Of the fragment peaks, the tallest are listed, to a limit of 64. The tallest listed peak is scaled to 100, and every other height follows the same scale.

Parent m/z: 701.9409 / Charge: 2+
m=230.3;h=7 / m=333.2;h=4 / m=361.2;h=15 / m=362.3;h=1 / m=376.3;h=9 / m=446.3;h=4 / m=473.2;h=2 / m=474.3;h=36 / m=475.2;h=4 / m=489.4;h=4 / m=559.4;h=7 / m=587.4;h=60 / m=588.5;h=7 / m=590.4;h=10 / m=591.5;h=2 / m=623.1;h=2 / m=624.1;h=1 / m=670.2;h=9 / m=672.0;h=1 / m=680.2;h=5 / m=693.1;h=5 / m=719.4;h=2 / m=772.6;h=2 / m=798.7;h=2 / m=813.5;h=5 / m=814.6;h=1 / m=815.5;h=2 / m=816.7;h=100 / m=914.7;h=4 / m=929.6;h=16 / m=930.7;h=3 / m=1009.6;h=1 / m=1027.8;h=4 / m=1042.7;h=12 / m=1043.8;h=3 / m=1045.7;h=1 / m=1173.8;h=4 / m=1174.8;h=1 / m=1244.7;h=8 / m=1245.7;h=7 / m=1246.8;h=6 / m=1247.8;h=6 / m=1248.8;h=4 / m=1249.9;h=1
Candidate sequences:
1) [+229.1629]-MLLPETLK[+229.1629] - 0.99
Modifications: a TMT 6/10/11-plex tag on the N-terminus and a TMT 6/10/11-plex tag on K8
Chemical formula: C59[13C]8H117N11[15N]2O16S
Error: +0.1 ppm
Intensity explained: 81%
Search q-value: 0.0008
From protein: Alpha-1-antichymotrypsin (SERPINA3, P01011)
Position in protein: 290-297
Protein's organism: Homo sapiens
Precursor neutral mass: 1401.867 Da
Assigned peaks: 376.3 -> y1 +K[+229.1629]; 489.4 -> y2 +L; 590.4 -> y3 +T; 816.7 -> y5 +PE; 929.6 -> y6 +L; 1042.7 -> y7 +L; 361.2 -> b1 +[+229.1629]-M; 474.3 -> b2 +L; 587.4 -> b3 +L; 813.5 -> b5 +PE; 914.7 -> b6 +T; 1009.6 -> b7-H2O; 333.2 -> a1; 446.3 -> a2; 559.4 -> a3; 693.1 -> prec-H2O++; 362.3 -> b1 iso1; 475.2 -> b2 iso1; 588.5 -> b3 iso1; 591.5 -> y3 iso1; 814.6 -> b5 iso1; 930.7 -> y6 iso1; 1043.8 -> y7 iso1

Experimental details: The sample is from Homo sapiens. Exploratory study of the host proteome in bronchoalveolar lavage fluid supernatant from tuberculosis patients, comparing active pretreatment TB cases with clinically cured patients at the end of standard 6-month therapy (one of whom later relapsed). All ten patient samples were multiplexed in a single TMT 10-plex set and fractionated into 10 fractions before LC-MS. The sample: material: bronchoalveolar lavage fluid supernatant; mixed groups: active TB pretreatment and end of treatment in one TMT set; extract: albumin and IgG depleted, C18 StageTip fractionated peptides; fraction: fraction 7. Digestion was done with trypsin. Instrument used: Orbitrap Fusion Lumos. Fragmentation used: CID. Fragment masses are of low resolution, good to about 0.5 m/z.